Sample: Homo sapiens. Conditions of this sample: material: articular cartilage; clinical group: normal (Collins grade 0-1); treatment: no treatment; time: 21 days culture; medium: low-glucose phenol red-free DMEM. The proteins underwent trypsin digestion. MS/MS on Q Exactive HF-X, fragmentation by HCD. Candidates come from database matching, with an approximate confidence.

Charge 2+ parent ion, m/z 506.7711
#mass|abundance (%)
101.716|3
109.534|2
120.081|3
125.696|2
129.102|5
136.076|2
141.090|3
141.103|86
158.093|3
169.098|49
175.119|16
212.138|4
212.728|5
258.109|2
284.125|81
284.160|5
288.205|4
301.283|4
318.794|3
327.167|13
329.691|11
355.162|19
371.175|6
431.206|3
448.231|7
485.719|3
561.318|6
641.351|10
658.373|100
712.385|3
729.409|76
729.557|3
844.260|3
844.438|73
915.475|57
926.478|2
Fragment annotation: y1+ +R 175.119, y2+ +L 288.205, y3+ +C[Carbamidomethyl] 448.231, y4+ +L 561.318, y5+ +P 658.373, y5++ 329.691, y6+ +A 729.409, y7+ +D 844.438, y8+ +A 915.475, b2+ +PA 169.098, b3+ +D 284.125, b4+ +A 355.162, y1-NH3+ 158.093, y3-NH3+ 431.206, y5-NH3+ 641.351, y6-NH3+ 712.385, a2+ 141.103, a4+ 327.167, ADA internal 258.109, PLC[Carbamidomethyl] internal 371.175
Sequence: PADAPLC[Carbamidomethyl]LR
Conf.: very strong
Theoretical neutral mass: 1011.5172 Da | Precursor error: +10.4 ppm | Intensity explained: 92% | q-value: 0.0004 | From protein: Fibromodulin (FMOD, Q06828) | Organism: Homo sapiens | Peptide ends: one end was not made by the enzyme | Stretches of unproven order: none